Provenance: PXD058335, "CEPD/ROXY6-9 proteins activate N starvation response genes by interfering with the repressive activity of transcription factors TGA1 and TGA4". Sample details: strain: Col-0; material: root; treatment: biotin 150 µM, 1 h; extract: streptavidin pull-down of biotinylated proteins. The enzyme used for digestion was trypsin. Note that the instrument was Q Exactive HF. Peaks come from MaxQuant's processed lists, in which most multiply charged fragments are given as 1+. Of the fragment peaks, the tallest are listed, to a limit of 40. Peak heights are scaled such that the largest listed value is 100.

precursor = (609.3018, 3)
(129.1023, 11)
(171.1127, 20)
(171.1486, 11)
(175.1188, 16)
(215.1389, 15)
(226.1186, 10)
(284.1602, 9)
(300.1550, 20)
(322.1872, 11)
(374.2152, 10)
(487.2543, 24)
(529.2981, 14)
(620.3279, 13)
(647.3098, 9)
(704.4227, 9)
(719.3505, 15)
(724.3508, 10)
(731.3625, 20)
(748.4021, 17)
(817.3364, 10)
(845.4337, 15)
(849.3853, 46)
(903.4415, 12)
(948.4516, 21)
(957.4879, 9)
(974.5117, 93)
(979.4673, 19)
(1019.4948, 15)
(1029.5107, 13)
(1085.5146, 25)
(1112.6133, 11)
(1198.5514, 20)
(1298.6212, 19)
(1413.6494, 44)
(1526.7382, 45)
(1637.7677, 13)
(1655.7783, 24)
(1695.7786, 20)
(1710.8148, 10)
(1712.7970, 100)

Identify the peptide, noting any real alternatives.
LGELDVNHVSSSHEFR, probability 99%

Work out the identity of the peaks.
171.1127 b2
175.1188 y1
226.1186 y3 2+
300.1550 b3
322.1872 y2
724.3508 b7-NH3
849.3853 y7
948.4516 y8
1085.5146 y9
1298.6212 y11
1413.6494 y12
1526.7382 y13
1637.7677 y14-H2O
1655.7783 y14
1695.7786 y15-NH3
1712.7970 y15